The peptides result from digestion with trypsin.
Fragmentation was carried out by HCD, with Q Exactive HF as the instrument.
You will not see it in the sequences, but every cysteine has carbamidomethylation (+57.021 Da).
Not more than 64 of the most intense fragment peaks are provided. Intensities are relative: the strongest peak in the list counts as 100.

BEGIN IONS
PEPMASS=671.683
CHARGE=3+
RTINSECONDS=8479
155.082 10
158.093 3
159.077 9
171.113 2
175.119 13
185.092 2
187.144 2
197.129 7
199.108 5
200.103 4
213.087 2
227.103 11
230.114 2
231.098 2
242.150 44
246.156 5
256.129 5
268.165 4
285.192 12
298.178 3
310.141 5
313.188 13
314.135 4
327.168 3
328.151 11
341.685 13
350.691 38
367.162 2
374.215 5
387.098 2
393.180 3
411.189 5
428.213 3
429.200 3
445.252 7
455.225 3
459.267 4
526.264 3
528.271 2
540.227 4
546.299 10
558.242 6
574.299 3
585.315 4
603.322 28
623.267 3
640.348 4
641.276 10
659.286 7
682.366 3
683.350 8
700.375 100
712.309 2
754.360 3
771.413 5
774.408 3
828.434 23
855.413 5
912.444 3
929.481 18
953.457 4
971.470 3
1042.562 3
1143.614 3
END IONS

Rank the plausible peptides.
AGLAPETTETLTGAPGTAQAR
Conf.: very high

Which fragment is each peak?
175.119 (y1), 246.156 (y2), 374.215 (y3), 445.252 (y4), 546.299 (y5), 603.322 (y6), 700.375 (y7), 350.691 (y7 2+), 771.413 (y8), 828.434 (y9), 929.481 (y10), 1042.562 (y11), 1143.614 (y12), 242.150 (b3), 313.188 (b4), 971.470 (b10), 158.093 (y1-NH3), 585.315 (y6-H2O), 682.366 (y7-H2O), 683.350 (y7-NH3), 341.685 (y7-H2O 2+), 953.457 (b10-H2O), 285.192 (a4), 155.082 (PG internal), 159.077 (TG internal), 171.113 (GL internal), 199.108 (PE-CO internal), 200.103 (AQ internal), 213.087 (ET-H2O internal), 227.103 (PE internal), 230.114 (TGA internal), 231.098 (ET internal), 256.129 (PGT internal), 310.141 (PET-H2O internal), 327.168 (TGAP internal), 328.151 (PET internal), 429.200 (PETT internal), 455.225 (PGTAQ internal), 526.264 (PGTAQA internal), 558.242 (PETTE internal), 659.286 (PETTET internal)

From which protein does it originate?
Proline rich transmembrane protein 2 (PRRT2, A0ABI7ZEH9), residues 92 to 112.

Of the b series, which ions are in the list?
b3, b4 and b10.

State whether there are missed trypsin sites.
Missed cleavages: none.